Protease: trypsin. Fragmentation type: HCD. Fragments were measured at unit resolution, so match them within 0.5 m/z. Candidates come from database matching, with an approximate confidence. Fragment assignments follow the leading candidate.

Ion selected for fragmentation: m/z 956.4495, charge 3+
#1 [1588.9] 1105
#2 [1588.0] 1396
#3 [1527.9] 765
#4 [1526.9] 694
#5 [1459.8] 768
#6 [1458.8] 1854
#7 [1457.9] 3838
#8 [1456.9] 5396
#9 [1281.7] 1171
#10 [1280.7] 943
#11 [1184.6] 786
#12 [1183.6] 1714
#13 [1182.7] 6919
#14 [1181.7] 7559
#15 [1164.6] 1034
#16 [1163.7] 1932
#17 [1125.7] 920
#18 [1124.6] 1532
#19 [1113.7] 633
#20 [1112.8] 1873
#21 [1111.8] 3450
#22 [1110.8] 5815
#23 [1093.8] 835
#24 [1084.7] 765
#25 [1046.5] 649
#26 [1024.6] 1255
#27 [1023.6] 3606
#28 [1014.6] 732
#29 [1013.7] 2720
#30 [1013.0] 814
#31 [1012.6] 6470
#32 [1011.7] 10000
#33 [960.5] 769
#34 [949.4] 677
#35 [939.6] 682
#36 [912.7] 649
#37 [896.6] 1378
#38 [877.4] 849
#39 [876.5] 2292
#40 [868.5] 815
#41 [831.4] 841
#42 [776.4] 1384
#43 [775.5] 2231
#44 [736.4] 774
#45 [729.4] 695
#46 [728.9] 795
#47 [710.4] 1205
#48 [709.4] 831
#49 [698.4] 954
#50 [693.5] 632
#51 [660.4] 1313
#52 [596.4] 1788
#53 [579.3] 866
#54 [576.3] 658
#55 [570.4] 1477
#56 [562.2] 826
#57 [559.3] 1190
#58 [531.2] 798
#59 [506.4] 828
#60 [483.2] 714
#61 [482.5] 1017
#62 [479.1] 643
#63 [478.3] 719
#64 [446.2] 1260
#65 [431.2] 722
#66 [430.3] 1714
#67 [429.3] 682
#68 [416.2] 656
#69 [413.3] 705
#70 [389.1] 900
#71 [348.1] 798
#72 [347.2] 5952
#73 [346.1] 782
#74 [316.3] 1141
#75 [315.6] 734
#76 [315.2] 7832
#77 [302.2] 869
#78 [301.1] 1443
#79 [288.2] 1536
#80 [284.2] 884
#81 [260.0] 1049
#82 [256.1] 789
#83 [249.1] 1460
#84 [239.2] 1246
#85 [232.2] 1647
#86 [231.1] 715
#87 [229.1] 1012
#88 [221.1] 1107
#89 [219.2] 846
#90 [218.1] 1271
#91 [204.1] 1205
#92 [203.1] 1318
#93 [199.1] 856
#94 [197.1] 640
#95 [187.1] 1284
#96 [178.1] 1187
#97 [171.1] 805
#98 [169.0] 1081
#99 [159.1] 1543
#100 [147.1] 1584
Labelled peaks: y(1) +K = 147.1; y(2) +A = 218.1; y(3) +P = 315.2; y(4) +D = 430.3; y(5) +E = 559.3; y(6) +T = 660.4; y(7) +D = 775.5; y(8) +T = 876.5; y(9) +F = 1023.6; y(10) +T = 1124.6; y(11) +G = 1181.7; y(12) +V = 1280.7; y(14) +DM = 1526.9; b(4) = 482.5; b(5) +N = 596.4; b(6) +N = 710.4; b(7) +W = 896.6; b(8) +D = 1011.7; b(8)²⁺ = 506.4; b(9) +V = 1110.8; b(12) +C[Carbamidomethyl]AD = 1456.9; b(12)²⁺ = 728.9; b(13) +M = 1588.0; y(4)-NH3 = 413.3; y(11)-H2O = 1163.7; b(2)-NH3 = 239.2; b(6)-NH3 = 693.5; b(9)-NH3 = 1093.8; immonium W = 159.1; y(7)+i = 776.4; y(8)+i = 877.4; b(8)+i = 1012.6; y(9)+i = 1024.6; b(9)+i = 1111.8; y(10)+i = 1125.7; y(11)+i = 1182.7; b(12)+i = 1457.9; y(14)+i = 1527.9; b(13)+i = 1588.9
Candidate: VRLLNNWDVC[Carbamidomethyl]ADMVGTFTDTEDPAK
Confidence in the match: 0.99
Modified residues: carbamidomethylation on C10
Elemental formula: C123H191N33O42S2
Calculated monoisotopic mass: 2866.3266 Da
Error: +0.0 ppm
Share of listed intensity explained: 60%
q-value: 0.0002
Observed mass: 2866.327 Da
Stretches of unproven order: V1-L4, C10-A11